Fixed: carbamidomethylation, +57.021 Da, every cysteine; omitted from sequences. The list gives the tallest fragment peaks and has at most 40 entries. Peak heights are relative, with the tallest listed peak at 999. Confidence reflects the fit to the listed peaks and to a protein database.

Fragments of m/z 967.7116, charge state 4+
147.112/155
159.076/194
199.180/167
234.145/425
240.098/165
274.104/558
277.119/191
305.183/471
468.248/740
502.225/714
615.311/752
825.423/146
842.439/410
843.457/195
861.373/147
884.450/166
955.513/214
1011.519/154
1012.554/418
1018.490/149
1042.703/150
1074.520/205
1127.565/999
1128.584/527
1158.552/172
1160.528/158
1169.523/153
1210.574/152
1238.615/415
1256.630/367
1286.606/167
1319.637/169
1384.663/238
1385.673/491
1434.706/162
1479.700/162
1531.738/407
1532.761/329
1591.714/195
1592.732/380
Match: SADFSEAVQTVRDANPAFADLMFEQN[Deamidated]GLNLFYASK (0.90)
Intensity explained: 62%
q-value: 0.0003
Species: Bdellovibrio bacteriovorus
Observed mass: 3866.817 Da
Order not shown by the fragments: S1-A2, F4-N15, P16-M22, E24-Q25, N29-L30
Ion assignments: 147.112: y1, 234.145: y2, 305.183: y3, 468.248: y4, 615.311: y5, 842.439: y7, 955.513: y8, 1012.554: y9, 1127.565: y10, 1384.663: y12, 1531.738: y13, 159.076: b2, 274.104: b3, 1591.714: b15, 825.423: y7-NH3, 1238.615: y11-NH3, 1160.528: b22-NH3^2, 277.119: internal FE, 502.225: internal PAFAD

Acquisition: Recorded for this sample: organism: Bdellovibrio bacteriovorus; material: cells; extract: whole cell extract; method: Q Exactive, HCD, 120 min gradient. Proteolysis: trypsin. Frag. method: HCD.